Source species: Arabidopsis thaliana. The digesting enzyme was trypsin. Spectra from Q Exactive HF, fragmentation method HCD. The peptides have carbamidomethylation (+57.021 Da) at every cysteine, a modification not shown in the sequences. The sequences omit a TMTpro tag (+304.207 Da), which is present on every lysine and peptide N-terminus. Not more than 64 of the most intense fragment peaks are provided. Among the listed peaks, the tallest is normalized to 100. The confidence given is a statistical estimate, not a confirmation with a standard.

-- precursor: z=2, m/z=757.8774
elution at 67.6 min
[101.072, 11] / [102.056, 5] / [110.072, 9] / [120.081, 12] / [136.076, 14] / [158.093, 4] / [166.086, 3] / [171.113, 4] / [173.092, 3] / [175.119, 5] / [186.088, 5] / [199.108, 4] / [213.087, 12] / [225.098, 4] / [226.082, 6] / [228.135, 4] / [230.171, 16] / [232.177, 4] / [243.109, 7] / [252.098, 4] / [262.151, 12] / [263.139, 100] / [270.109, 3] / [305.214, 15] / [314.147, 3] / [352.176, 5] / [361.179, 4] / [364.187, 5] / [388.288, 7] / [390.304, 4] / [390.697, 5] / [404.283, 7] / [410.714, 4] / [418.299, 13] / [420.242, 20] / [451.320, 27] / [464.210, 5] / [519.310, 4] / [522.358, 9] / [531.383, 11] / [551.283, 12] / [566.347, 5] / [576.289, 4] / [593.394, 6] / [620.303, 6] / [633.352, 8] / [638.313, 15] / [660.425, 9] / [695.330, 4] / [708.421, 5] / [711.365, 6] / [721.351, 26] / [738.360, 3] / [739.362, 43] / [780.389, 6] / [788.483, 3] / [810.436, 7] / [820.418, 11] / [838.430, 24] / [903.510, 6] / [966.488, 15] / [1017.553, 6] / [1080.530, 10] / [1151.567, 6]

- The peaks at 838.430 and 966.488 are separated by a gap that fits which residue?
  The residue mass of glutamine (Q) is 128.059, which matches the gap of 128.058.

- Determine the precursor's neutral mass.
  In daltons, 1513.740, from (m/z − 1.00728) × 2.

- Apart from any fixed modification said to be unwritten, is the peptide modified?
  Nope.

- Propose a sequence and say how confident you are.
    DMSTVQNATPF [confident]

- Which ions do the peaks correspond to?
  101.072 is imm(Q), 120.081 is imm(F), 158.093 is internal NA-28, 166.086 is y1, 171.113 is internal TP-28, 173.092 is internal AT, 186.088 is internal NA, 199.108 is internal TP, 228.135 is internal VQ, 243.109 is internal QN, 263.139 is y2, 305.214 is intact tag, 314.147 is internal QNA, 364.187 is y3, 420.242 is b1, 551.283 is b2, 620.303 is b3-18, 638.313 is b3, 711.365 is a4, 721.351 is b4-18, 739.362 is b4, 810.436 is a5, 820.418 is b5-18, 838.430 is b5, 966.488 is b6, 1080.530 is b7, 1151.567 is b8

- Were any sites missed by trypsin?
  There are none.

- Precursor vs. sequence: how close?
  Referenced to the computed m/z of 757.8776, the error is -0.3 ppm.

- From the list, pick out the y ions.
  y1, y2 and y3.